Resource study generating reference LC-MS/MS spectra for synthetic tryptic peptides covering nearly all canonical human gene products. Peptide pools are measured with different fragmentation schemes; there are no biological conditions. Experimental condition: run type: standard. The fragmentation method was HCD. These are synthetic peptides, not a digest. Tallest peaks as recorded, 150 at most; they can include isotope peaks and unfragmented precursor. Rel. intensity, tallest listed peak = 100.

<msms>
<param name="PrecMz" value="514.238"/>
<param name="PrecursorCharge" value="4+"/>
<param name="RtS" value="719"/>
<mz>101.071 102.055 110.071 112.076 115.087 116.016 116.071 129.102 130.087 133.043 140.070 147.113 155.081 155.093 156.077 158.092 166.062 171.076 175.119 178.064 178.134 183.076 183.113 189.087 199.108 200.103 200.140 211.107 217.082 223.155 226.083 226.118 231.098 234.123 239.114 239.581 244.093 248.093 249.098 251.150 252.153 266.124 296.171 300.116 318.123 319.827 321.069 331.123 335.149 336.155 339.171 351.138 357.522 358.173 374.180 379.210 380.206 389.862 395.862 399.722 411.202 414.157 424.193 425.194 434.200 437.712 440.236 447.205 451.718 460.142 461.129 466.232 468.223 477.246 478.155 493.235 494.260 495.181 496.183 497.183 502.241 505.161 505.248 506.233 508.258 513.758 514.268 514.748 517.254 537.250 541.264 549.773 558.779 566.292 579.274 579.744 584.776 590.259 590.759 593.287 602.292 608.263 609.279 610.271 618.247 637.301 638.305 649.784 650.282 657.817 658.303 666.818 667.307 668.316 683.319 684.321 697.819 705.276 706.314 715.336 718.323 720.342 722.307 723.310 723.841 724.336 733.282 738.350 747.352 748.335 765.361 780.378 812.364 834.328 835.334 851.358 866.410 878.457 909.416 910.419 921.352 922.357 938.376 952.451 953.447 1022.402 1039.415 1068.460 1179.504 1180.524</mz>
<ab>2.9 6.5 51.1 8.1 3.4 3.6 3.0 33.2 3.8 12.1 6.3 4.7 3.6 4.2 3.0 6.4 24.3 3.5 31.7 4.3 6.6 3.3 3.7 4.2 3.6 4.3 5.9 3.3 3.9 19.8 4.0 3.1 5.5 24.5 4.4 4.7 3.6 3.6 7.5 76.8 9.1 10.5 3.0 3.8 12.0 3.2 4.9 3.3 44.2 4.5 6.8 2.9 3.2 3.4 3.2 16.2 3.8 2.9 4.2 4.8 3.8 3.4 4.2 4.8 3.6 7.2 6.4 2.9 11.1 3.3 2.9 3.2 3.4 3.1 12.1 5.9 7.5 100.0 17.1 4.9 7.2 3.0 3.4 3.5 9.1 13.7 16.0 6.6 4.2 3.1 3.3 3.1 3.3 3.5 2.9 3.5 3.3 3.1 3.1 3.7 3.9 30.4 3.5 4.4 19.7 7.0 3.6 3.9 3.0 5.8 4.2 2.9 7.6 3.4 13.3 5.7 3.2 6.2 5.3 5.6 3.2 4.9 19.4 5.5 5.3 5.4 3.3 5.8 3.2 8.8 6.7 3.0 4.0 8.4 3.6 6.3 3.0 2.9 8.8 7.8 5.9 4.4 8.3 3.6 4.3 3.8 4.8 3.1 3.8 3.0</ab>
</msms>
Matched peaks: y1 +R (175.119) | y2 +C[+57.0215] (335.149) | y3 +C[+57.0215] (495.181) | y3++ (248.093) | y4 +L (608.263) | y5 +N (722.307) | y6 +E (851.358) | y7 +S (938.376) | y8 +T (1039.415) | b2 +LH (251.150) | b3 +Q (379.210) | b8 (878.457) | b9++ +H (508.258) | b9+++ (339.171) | b10++ +T (558.779) | b11++ +S (602.292) | b12++ +E (666.818) | b13++ +N (723.841) | b14++ +L (780.378) | y1-NH3 (158.092) | y2-NH3 (318.123) | y3-NH3 (478.155) | y3-NH3++ (239.581) | y5-NH3 (705.276) | y6-NH3 (834.328) | y7-NH3 (921.352) | y8-NH3 (1022.402) | y9-H2O++ (579.744) | b10-H2O++ (549.773) | b11-H2O++ (593.287) | b12-H2O++ (657.817) | b12-NH3++ (658.303) | b13-NH3++ (715.336) | a2 (223.155) | int. TS-H2O (171.076) | int. TS (189.087) | int. KA (200.140) | int. SE (217.082) | int. NE-H2O (226.083) | int. HT (239.114) | int. NE (244.093) | int. HQ (266.124) | int. C[+57.0215]C[+57.0215] (321.069) | int. SEN (331.123) | Q immonium (101.071) | E immonium (102.055) | H immonium (110.071) | C(cam) immonium (133.043) | b2 isotope (252.153) | y2 isotope (336.155) | y3 isotope (496.183) | y3 2nd isotope (497.183) | y5 isotope (723.310) | b13++ isotope (724.336) | y6-NH3 isotope (835.334) | y7-NH3 isotope (922.357)
Rank 1: LHQGKANEHTSENLC[+57.0215]C[+57.0215]R (very strong)
Modified residues: carbamidomethylation on C15 and carbamidomethylation on C16
Chemical formula: C81H132N30O29S2
Intensity explained: 56%
Precursor neutral mass: 2052.923 Da
Order not fixed by the main ion series: L1-H2, G4-E8